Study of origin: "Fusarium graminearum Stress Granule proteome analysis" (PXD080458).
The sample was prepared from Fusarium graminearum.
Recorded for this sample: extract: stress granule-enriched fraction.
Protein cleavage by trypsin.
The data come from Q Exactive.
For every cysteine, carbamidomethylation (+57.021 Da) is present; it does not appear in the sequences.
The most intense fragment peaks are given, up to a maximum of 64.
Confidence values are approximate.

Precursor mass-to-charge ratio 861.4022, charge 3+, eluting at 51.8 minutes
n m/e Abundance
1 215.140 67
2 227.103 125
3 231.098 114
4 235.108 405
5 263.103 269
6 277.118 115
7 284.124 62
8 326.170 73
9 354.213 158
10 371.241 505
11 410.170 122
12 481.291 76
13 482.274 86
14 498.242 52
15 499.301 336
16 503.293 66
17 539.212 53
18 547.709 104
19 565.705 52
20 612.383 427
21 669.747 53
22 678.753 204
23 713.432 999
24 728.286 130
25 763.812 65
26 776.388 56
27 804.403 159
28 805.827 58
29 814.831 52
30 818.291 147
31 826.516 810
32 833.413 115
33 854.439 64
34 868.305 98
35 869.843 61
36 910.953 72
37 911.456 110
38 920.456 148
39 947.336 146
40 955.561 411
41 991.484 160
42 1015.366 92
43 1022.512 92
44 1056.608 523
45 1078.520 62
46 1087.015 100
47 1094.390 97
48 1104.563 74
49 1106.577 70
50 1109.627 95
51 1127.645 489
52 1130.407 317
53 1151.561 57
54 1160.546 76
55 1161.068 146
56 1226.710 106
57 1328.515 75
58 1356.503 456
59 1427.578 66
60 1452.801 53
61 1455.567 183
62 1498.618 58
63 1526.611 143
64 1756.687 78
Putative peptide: DFFECCRDPEVATEITLQPVR
Posterior probability: 0.99
Modified residues: only the fixed ones | Theoretical neutral mass: 2581.1941 Da | Precursor mass error: -3.6 ppm | Share of listed intensity explained: 81% | Backbone bonds with an ion: 14 of 20 | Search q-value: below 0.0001 | Protein match: Uroporphyrinogen decarboxylase (FUG_LOCUS580641, A0A2H3FUA0) | Position in protein: 48-68 | Organism: Gibberella zeae
Ions assigned:
713.432  y6
826.516  y7
1056.608  y9
371.241  y3
1127.645  y10
1356.503  b10
612.383  y5
955.561  y8
235.108  a2
499.301  y4
1130.407  b8
263.103  b2
678.753  b10++
1455.567  b11
354.213  y3-NH3
1526.611  b12
728.286  b11++
227.103  internal PE
410.170  b3
277.118  internal FE
231.098  internal TE
1226.710  y11
1087.015  y18++
1109.627  y10-H2O
1022.512  y17++
1015.366  b7
482.274  y4-NH3
1756.687  b14
481.291  y4-H2O
1160.546  y19++
326.170  internal PEV
215.140  internal IT
1427.578  a11
763.812  b12++
1078.520  y18-NH3++
869.843  b14-H2O++
805.827  b13-NH3++
1498.618  a12
1151.561  y19-H2O++
669.747  b10-H2O++
1452.801  y13
539.212  b4
565.705  b8++
Probable co-eluting peptide: LGTYHGHVGAIWTVDVNPTSTMIASGSADNTIR, 4+, precursor 861.18. Ions: y4 503.293, y7 776.388, y8 833.413, y10 991.484, y11 1104.563, b11 1106.577